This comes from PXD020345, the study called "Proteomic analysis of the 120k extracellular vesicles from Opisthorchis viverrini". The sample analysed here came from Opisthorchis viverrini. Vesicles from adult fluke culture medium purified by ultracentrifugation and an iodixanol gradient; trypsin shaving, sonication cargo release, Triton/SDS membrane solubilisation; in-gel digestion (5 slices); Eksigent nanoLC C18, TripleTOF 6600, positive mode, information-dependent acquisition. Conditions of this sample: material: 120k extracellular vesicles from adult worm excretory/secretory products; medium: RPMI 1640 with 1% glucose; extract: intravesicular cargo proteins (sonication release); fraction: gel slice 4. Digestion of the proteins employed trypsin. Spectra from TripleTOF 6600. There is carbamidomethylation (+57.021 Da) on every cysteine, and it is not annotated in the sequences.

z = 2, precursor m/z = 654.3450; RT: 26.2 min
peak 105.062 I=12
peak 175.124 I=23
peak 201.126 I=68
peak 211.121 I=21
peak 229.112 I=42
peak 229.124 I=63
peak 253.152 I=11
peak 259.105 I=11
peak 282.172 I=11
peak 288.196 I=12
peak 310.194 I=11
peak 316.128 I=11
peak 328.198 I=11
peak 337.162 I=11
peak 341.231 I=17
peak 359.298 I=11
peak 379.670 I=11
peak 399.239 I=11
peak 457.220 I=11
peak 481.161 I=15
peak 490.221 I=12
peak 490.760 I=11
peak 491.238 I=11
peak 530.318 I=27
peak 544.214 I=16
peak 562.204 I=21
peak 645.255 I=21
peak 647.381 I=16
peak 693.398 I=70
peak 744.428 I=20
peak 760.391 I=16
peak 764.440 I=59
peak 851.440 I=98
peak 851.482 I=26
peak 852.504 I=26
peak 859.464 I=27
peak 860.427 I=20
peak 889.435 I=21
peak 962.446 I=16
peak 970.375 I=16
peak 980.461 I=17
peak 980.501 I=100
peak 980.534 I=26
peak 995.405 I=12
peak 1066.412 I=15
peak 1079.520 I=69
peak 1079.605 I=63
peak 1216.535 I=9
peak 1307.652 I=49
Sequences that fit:
#1 EVVESAYEIIR, probability 99%
Modifications: none | Calculated monoisotopic mass: 1306.6769 Da | Error: -1.1 ppm | Bond coverage: 8 of 10 | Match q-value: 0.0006 | Observed mass: 1306.675 Da
Labelled peaks:
m/z 175.124: y(1)
m/z 201.126: a(2)
m/z 229.124: b(2)
m/z 288.196: y(2)
m/z 328.198: b(3)
m/z 457.220: b(4)
m/z 490.760: y(8)(2+)
m/z 530.318: y(4)
m/z 693.398: y(5)
m/z 764.440: y(6)
m/z 851.482: y(7)
m/z 889.435: b(8)-18
m/z 980.501: y(8)
m/z 1079.605: y(9)